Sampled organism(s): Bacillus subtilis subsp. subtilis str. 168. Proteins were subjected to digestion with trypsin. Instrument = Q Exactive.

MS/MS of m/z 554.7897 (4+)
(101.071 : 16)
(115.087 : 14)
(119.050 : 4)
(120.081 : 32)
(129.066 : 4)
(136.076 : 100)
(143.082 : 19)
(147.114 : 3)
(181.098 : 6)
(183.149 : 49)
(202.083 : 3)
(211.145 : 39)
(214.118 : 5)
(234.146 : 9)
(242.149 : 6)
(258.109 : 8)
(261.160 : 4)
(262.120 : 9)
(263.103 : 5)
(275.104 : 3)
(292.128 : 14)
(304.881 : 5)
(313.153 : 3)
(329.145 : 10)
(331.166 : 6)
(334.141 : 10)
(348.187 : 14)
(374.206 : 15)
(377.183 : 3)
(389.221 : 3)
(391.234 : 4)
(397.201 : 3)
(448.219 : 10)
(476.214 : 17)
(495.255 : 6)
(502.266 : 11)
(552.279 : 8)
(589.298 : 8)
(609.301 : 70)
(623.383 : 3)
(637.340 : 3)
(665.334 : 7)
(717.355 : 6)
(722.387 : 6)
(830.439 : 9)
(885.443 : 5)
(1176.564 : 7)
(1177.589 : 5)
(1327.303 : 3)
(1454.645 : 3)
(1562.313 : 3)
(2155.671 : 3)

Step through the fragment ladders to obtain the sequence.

The precursor's neutral mass is 2215.130 Da, given m/z 554.7897 and charge 4+.

y series, C-terminal end first, starting from the mass of water plus a proton (19.018):
y1 147.114: +128.096 = K
y2 234.146: +87.032 = S
y3 348.187: +114.041 = N
y4 495.255: +147.068 = F
y5 552.279: +57.024 = G
y6 609.301: +57.022 = G
y7 722.387: +113.086 = L/I
y8 885.443: +163.056 = Y
y10 1176.564: +291.121 = a gap that could be Q + Y
From the last y ion to the whole peptide (MH+): 1039.57 = residues left unassigned

b ions in order from the N-terminus, measured from a proton (1.007):
b2 143.082: +142.075 = tentatively A + A
b3 214.118: +71.036 = A
b4 329.145: +115.027 = D
b5 476.214: +147.069 = F
b6 589.298: +113.084 = L/I
b7 717.355: +128.057 = Q
b8 830.439: +113.084 = L/I

Between the cleavages of b 830.439 and y 1176.564, by the precursor mass: 210.14 = a gap that could be L/I + P

These singly charged ions give only part of the sequence: [142.075 Da]ADFLQL[210.14 Da][291.121 Da]YLGGFNSK. Read L as L or I.

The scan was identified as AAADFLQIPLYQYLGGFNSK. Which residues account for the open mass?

AA weighs 142.074, for the gap of 142.075.
PL weighs 210.137, for the gap of 210.14.
YQ weighs 291.122, for the gap of 291.121.
Whole peptide: calculated 2215.131 Da, measured 2215.130.

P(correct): 99%
Matched peaks:
136.076,imm Y
609.301,y6
183.149,int IP-28
211.145,int IP
120.081,imm F
143.082,b2
476.214,b5
101.071,imm Q
374.206,int PLY
348.187,y3
115.087,a2
292.128,int YQ
502.266,int PLYQ
448.219,a5
334.141,int ADF
329.145,b4
262.120,int FN
234.146,y2
830.439,b8
258.109,int AAD
552.279,y5
589.298,b6
1176.564,y10
331.166,y3-17
722.387,y7
717.355,b7
495.255,y4
242.149,int LQ
885.443,y8
263.103,int DF
214.118,b3
261.160,int FL
202.083,int NS
147.114,y1